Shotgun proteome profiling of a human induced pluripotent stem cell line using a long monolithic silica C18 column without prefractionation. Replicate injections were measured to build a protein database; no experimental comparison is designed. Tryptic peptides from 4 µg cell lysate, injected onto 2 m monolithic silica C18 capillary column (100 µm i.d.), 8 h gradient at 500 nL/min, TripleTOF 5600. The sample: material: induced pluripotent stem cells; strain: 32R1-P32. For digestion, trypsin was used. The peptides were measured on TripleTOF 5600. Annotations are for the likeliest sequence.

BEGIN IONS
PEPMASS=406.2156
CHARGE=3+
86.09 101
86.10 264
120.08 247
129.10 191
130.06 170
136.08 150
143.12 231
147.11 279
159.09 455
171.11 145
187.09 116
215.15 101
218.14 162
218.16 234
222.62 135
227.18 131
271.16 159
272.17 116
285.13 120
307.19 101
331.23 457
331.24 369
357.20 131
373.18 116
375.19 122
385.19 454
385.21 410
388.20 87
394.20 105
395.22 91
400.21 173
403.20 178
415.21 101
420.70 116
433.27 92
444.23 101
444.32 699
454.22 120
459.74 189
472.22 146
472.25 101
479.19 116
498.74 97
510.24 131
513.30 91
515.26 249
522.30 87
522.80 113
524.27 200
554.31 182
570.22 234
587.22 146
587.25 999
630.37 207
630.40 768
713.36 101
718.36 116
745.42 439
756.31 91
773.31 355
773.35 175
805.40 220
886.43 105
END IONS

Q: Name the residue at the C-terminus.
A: The residue is lysine (K).

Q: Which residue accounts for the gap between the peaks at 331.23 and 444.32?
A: The two peaks differ by 113.09; this matches leucine or isoleucine (L/I), residue mass 113.08.

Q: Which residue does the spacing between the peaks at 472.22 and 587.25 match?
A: For a gap of 115.03, the match is aspartate (D), with residue mass 115.03.

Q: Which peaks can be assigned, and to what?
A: 147.11 = y(1); 331.23 = y(3); 444.32 = y(4); 630.40 = y(5); 745.42 = y(6); 271.16 = b(2); 136.08 = b(2)^2; 385.19 = b(3); 472.22 = b(4); 587.25 = b(5); 886.43 = b(7); 307.19 = y(5)-NH3^2; 454.22 = b(4)-H2O; 570.22 = b(5)-NH3; 756.31 = b(6)-NH3; 357.20 = a(3); 444.23 = a(4); 400.21 = parent-H2O^3; 159.09 = imm. W

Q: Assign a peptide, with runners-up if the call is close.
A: RNNSDWLLAK
How sure: secure, 99%

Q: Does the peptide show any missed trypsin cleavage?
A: Missed cleavages: 1; C-terminal to R1.

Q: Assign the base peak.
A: The ion b(5) accounts for m/z 587.25: the first 5 residues (RNNSD), charge 1+.

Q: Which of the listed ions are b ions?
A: b2, b3, b4, b5 and b7.

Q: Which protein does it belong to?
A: NAD-capped RNA hydrolase NUDT12 (NUDT12, Q9BQG2), residues 133 to 142.